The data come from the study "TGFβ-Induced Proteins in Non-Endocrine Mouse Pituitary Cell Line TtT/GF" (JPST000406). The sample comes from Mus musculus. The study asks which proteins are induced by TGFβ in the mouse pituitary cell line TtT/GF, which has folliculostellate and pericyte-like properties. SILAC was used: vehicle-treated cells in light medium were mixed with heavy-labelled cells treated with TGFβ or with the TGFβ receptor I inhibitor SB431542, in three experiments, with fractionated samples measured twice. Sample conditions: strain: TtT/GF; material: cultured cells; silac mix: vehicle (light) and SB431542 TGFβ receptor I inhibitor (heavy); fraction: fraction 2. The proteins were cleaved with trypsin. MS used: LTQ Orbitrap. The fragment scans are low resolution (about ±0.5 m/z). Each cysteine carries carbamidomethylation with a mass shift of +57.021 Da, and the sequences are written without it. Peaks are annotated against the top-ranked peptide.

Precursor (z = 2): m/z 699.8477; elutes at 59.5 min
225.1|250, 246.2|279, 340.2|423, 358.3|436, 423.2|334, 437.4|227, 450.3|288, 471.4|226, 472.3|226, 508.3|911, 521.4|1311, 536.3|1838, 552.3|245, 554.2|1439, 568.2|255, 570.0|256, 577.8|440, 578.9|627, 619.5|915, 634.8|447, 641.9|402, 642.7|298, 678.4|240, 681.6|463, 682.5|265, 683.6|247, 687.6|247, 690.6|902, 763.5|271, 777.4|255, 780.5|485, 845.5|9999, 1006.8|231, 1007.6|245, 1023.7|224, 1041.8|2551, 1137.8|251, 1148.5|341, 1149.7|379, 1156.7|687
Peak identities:
- 619.5: y5
- 845.5: y7 +PE
- 1041.8: y9 +PV
- 521.4: y9^2+
- 1156.7: y10 +D
- 578.9: y10^2+
- 358.3: b3 +ELD
- 554.2: b5 +PV
- 780.5: b7 +PE
- 1023.7: y9-H2O
- 225.1: b2-H2O
- 340.2: b3-H2O
- 437.4: b4-H2O
- 536.3: b5-H2O
- 763.5: b7-NH3
Interpretation: ELDPVPEPEAFR
Match confidence: high
Modified residues: none | Calculated monoisotopic mass: 1397.6827 Da | Precursor mass error: -1.3 ppm | Share of listed intensity explained: 71% | Backbone bonds with an ion: 4 of 11 | Source protein: Transport and Golgi organization protein 1 homolog (Mia3, Q8BI84) | Position in protein: 175-186 | Organism: Mus musculus